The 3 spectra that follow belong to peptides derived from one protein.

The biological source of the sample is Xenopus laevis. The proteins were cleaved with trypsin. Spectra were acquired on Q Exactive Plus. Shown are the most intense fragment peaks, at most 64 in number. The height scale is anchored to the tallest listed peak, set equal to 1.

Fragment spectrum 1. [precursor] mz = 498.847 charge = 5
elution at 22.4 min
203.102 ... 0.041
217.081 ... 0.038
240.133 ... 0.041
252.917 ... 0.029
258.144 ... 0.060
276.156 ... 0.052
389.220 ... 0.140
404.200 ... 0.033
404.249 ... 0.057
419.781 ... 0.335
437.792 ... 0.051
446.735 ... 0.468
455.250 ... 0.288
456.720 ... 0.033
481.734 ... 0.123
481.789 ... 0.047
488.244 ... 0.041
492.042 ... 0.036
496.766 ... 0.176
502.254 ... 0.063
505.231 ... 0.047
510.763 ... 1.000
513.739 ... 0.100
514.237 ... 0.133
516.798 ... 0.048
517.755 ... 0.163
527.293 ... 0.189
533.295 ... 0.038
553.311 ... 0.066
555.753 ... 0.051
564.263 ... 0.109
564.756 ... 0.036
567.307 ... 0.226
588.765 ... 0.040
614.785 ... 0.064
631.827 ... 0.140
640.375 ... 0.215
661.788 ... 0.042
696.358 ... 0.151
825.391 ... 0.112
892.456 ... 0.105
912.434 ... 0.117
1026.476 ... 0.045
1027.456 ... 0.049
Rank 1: RIQEIHDQLETTNSEYEKEK [very high]
What each peak is: b8 2+ at 510.763, b7 2+ at 446.735, b9 2+ at 567.307, b5 at 640.375, b4 at 527.293, y5 at 696.358, b10 2+ at 631.827, b6 2+ at 389.220, y7 at 912.434, y6 at 825.391, y9 2+ at 564.263, b7 at 892.456, y8 2+ at 513.739, y10 2+ at 614.785, b8-NH3 2+ at 502.254, y2-H2O at 258.144, y3 at 404.249, y2 at 276.156, y9-NH3 2+ at 555.753, y8-NH3 2+ at 505.231, y8 at 1026.476, internal TT at 203.102, y4 at 533.295, internal SE at 217.081, y6-H2O 2+ at 404.200, y7 2+ at 456.720

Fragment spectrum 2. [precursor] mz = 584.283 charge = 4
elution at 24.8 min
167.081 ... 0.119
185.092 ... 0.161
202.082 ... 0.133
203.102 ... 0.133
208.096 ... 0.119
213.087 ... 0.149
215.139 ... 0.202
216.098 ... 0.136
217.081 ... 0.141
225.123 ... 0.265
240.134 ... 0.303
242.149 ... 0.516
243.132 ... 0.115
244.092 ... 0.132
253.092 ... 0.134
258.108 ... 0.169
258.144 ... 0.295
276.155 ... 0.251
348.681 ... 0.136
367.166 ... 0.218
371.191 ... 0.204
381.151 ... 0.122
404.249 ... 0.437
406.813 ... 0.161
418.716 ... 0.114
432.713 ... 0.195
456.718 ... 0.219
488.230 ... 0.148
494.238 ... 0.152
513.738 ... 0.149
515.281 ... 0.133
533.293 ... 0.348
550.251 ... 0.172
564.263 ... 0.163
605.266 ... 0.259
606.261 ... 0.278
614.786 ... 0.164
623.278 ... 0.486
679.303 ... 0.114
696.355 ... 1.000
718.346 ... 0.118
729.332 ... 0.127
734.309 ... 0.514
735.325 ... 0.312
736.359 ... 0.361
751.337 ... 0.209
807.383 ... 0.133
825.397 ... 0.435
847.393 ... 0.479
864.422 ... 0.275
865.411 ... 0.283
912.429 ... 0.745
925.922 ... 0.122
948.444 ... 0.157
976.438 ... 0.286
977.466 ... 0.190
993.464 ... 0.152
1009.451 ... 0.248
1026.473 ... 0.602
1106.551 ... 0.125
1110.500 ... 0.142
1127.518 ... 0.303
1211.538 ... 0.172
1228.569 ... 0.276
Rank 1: IQEIHDQLETTNSEYEKEK [very high]
What each peak is: y5 at 696.355, y7 at 912.429, y8 at 1026.473, b2 at 242.149, b7-NH3 at 847.393, y3 at 404.249, y6 at 825.397, b6 at 736.359, y4 at 533.293, y9 at 1127.518, y2-H2O at 258.144, y10 at 1228.569, b7 at 864.422, b2-NH3 at 225.123, y2 at 276.155, y8-NH3 at 1009.451, y7 2+ at 456.718, b3 at 371.191, internal EI-CO at 215.139, b7 2+ at 432.713, internal EYEK at 550.251, y10-NH3 at 1211.538, internal QE at 258.108, y10 2+ at 614.786, y9 2+ at 564.263, internal TT-H2O at 185.092, internal IHDQ at 494.238, y8 2+ at 513.738, y9-NH3 at 1110.500, internal SE at 217.081, y5 2+ at 348.681, internal TN at 216.098, internal HD at 253.092, y4-H2O at 515.281, internal TT at 203.102, internal NS at 202.082, y6-H2O at 807.383, internal DQ at 244.092, b9 at 1106.551, y15 2+ at 925.922, internal HDQ at 381.151, b6-H2O at 718.346, internal EI at 243.132, y11 2+ at 679.303

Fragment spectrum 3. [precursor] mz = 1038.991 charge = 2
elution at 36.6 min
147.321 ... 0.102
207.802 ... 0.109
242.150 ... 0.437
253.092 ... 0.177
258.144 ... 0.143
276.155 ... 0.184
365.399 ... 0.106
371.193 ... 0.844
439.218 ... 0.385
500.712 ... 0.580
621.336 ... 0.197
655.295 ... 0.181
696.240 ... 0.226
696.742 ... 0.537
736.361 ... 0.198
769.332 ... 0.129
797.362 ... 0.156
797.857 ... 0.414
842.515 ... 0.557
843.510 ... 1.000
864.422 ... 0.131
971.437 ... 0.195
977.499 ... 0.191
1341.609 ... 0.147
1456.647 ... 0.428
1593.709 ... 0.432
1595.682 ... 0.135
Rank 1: IQEIHDQLETTNSEYEK [very high]
What each peak is: b3 at 371.193, b2 at 242.150, y13 at 1593.709, y12 at 1456.647, y3 at 439.218, b6 at 736.361, b5 at 621.336, y8 at 971.437, b8 at 977.499, y2 at 276.155, y5 at 655.295, internal HD at 253.092, y13 2+ at 797.362, y11 at 1341.609, y2-H2O at 258.144, b7 at 864.422, y6 at 769.332

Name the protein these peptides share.
60 kDa heat shock protein, mitochondrial (hspd1.L, A0A1L8EX90).

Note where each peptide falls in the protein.
RIQEIHDQLETTNSEYEKEK (370-389), IQEIHDQLETTNSEYEK (371-387), IQEIHDQLETTNSEYEKEK (371-389).

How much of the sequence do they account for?
20 out of 576 residues (3%).